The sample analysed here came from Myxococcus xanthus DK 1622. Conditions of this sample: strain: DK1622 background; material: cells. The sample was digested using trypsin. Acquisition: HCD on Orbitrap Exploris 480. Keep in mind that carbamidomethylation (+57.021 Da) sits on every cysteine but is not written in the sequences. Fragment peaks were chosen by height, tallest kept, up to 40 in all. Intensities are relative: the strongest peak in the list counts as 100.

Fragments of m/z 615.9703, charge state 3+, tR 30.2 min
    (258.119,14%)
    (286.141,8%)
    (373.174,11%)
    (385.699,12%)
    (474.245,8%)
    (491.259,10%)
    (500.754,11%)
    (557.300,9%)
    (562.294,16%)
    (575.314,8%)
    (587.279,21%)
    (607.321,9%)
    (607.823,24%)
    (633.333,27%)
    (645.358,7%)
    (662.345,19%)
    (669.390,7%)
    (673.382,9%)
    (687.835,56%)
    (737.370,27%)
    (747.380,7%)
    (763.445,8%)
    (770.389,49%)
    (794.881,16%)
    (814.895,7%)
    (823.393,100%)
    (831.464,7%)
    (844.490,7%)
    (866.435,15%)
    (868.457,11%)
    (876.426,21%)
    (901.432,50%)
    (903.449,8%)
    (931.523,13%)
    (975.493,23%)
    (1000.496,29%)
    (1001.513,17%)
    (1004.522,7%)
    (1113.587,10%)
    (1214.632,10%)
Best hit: SLGDVCTLVMHAASASAR (99%)
PTMs: only the fixed ones
Formula: C75H128N24O26S2
Theoretical neutral mass: 1844.8873 Da
Bond coverage: 12 of 17
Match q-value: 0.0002
Source protein: Cys/Met metabolism PLP-dependent enzyme (MXAN_1955, Q1DAY0)
Protein positions: 334-351
Taxon: Myxococcus xanthus
Measured neutral mass: 1844.889 Da
Residues whose order the peaks leave open: S1-L2, S14-R18
Annotated peaks: {"int LGD": 286.141, "b4": 373.174, "y8^2": 385.699, "y5": 491.259, "y10^2": 500.754, "y11^2": 557.300, "y6": 562.294, "y12^2": 607.823, "y7": 633.333, "y13^2": 687.835, "y14^2": 737.370, "y8": 770.389, "y15^2": 794.881, "y16^2": 823.393, "y9": 901.432, "y10": 1000.496, "y11": 1113.587, "y12": 1214.632}